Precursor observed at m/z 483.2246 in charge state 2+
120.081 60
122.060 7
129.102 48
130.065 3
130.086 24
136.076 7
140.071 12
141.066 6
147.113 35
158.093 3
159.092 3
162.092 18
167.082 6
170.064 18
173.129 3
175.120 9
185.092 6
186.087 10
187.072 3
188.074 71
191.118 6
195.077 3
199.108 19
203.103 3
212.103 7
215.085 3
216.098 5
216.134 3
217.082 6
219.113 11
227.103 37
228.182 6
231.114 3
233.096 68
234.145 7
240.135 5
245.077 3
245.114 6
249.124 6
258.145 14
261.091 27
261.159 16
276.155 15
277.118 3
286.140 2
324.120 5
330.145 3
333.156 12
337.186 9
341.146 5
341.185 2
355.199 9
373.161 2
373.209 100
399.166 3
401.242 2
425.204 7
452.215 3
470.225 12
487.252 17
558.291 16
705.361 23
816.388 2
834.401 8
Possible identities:
  MEFANPEK (prob. 0.99)
Molecular formula: C42H64N10O14S
Mass error: +2.3 ppm
Share of listed intensity explained: 68%
Backbone bonds with an ion: 7 of 7
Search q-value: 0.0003
Source protein: Lipoprotein, putative (TDE_0951, Q73P48)
Residues: 164-171
Protein's organism: Treponema denticola
Order taken from the database: none
Peak assignments: immonium F 120.08, y1-H2O 129.10, y1-NH3 130.09, y1 147.11, int AN-CO 158.09, int AN 186.09, int FA-CO 191.12, int PE-CO 199.11, int NP 212.10, int FA 219.11, int PE 227.10, a2 233.10, int EF-CO 249.12, y2-H2O 258.15, b2 261.09, y2 276.16, int EF 277.12, int FAN 333.16, int NPE 341.15, y3-H2O 355.20, y3 373.21, y4-NH3 470.23, y4 487.25, y5 558.29, y6 705.36, y7-H2O 816.39, y7 834.40

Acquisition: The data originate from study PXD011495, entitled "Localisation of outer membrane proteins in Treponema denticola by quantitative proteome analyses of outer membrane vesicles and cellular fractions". Sampled organism(s): Treponema denticola ATCC 35405. Sample conditions: strain: ATCC 35405. For digestion, trypsin was used. MS2 spectra: HCD, acquired on Q Exactive.